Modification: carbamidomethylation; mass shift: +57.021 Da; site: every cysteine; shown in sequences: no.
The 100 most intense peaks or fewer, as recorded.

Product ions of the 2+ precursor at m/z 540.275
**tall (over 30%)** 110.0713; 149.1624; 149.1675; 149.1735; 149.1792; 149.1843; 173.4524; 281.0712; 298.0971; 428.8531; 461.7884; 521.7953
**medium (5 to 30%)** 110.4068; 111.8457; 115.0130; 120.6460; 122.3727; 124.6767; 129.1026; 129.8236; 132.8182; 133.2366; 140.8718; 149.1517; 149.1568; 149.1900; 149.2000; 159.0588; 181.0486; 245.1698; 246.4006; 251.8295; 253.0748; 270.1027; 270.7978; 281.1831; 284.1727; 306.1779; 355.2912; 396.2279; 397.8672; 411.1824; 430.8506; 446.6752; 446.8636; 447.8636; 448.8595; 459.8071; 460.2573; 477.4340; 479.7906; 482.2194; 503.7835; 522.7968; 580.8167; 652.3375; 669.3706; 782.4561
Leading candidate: CHIATVNHK (99%)
Chemical formula: C45H74N16O13S | Monoisotopic mass: 1078.5342 Da | Share of listed intensity explained: 21% | Cleavages seen: 5 of 8 | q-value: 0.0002 | From protein: Uncharacterized protein (HMPREF0397_0641, D5RBQ6) | Location: 13-21 | Organism: Fusobacterium nucleatum
Ion assignments:
| m/z | ion |
|---|---|
| 110.0713 | immonium H |
| 129.1026 | y(1)-H2O |
| 270.1027 | a(2) |
| 284.1727 | y(2) |
| 298.0971 | b(2) |
| 411.1824 | b(3) |
| 460.2573 | y(8)^2 |
| 482.2194 | b(4) |
| 652.3375 | y(6)-NH3 |
| 669.3706 | y(6) |
| 782.4561 | y(7) |

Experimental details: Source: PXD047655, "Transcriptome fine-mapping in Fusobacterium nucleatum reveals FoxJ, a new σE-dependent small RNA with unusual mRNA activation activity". The sample material stems from Fusobacterium nucleatum subsp. nucleatum ATCC 23726. Experimental condition: strain: ATCC 23726; material: cells; genome: NZ_CP028109.1. Peptides were generated by digestion with trypsin. Fragmentation: HCD; instrument: Orbitrap Fusion.